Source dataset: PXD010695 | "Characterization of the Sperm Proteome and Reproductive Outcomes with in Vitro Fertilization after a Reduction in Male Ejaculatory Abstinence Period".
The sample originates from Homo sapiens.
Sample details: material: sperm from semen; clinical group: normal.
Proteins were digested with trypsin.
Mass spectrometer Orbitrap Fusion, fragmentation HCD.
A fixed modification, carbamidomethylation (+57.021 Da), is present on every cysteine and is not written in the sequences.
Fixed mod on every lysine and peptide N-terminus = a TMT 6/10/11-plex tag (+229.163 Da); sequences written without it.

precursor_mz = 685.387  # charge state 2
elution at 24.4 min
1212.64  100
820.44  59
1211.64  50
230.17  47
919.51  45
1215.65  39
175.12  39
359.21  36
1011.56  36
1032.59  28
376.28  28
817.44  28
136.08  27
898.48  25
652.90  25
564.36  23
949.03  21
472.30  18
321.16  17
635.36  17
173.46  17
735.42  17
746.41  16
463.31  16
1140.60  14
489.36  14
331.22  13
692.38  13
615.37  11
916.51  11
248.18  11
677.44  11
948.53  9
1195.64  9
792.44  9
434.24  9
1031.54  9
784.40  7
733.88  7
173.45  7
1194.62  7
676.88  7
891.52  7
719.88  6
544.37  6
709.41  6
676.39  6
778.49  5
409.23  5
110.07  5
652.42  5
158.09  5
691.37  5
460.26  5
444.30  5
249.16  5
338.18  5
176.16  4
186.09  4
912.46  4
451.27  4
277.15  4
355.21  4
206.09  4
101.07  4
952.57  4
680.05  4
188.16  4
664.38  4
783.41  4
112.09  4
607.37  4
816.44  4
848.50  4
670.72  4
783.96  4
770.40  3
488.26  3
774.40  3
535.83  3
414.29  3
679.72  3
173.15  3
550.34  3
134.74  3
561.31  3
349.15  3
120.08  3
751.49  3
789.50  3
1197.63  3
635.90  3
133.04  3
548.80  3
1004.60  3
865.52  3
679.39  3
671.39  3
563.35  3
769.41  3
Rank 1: ELYGQVLYR (prob. 99%)
Monoisotopic mass: 1368.7604 Da | Explained intensity: 44% | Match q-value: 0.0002 | Organism: Homo sapiens | Observed mass: 1368.759 Da | Order not shown by the fragments: none
Labelled peaks: 820.44 b5, 230.17 cleaved tag, 919.51 b6, 175.12 y1, 359.21 b1, 1011.56 y8, 1032.59 b7, 136.08 imm. Y, 898.48 y7, 472.30 b2, 321.16 y2-NH3, 635.36 b3, 735.42 y6, 331.22 a1, 692.38 b4, 792.44 a5, 434.24 y3-NH3, 676.88 prec-NH3++, 891.52 a6, 676.39 prec-H2O++, 158.09 y1-NH3, 444.30 a2, 338.18 y2, 451.27 y3, 101.07 imm. Q, 112.09 imm. R-NH3, 607.37 a3, 550.34 y4, 349.15 int YGQ, 1004.60 a7